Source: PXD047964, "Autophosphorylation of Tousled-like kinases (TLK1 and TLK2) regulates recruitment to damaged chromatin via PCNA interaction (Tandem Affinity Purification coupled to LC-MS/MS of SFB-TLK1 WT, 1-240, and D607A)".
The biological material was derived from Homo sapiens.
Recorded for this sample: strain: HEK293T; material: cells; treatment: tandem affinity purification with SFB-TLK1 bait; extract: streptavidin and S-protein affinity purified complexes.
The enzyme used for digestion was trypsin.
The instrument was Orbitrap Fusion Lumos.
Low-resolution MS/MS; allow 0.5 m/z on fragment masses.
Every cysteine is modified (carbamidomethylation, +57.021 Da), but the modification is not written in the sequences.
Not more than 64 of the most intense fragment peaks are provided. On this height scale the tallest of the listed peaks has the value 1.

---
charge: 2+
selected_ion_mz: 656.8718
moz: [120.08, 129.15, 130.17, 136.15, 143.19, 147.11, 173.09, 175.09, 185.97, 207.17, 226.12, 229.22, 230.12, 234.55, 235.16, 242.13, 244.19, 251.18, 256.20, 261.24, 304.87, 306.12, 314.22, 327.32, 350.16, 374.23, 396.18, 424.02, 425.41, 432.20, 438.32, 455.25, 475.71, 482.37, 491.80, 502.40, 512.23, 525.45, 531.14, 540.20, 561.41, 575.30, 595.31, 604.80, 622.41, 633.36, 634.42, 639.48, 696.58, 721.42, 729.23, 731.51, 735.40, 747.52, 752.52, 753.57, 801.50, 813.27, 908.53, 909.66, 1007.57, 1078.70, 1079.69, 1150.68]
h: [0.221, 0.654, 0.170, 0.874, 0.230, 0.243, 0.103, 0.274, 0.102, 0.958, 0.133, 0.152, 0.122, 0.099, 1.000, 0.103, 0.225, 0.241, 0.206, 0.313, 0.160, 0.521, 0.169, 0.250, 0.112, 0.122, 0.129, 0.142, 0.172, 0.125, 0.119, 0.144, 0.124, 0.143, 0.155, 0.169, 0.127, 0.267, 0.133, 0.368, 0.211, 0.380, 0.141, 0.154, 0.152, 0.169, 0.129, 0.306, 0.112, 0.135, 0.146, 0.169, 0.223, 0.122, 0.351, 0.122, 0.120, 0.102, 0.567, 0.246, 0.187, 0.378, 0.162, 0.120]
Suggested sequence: SFADRGLPKPPK
Reliability: high, 95%
Modifications: none
Elemental formula: C60H97N17O16
Theoretical neutral mass: 1311.7299 Da
Error: -0.7 ppm
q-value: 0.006
From protein: Olfactomedin-like protein 2A (OLFML2A, Q68BL7)
Location: 242-253
Protein's organism: Homo sapiens
Order not fixed by the main ion series: S1-F2, D4-L7, P8-P10
Labelled peaks:
120.08	Imm-F
129.15	y(1)-H2O
147.11	y(1)
207.17	a(2)
226.12	y(2)-H2O
235.16	b(2)
244.19	y(2)
306.12	b(3)
540.20	y(10)^2
747.52	b(7)
1007.57	y(9)
1078.70	y(10)
1079.69	y(10) 13C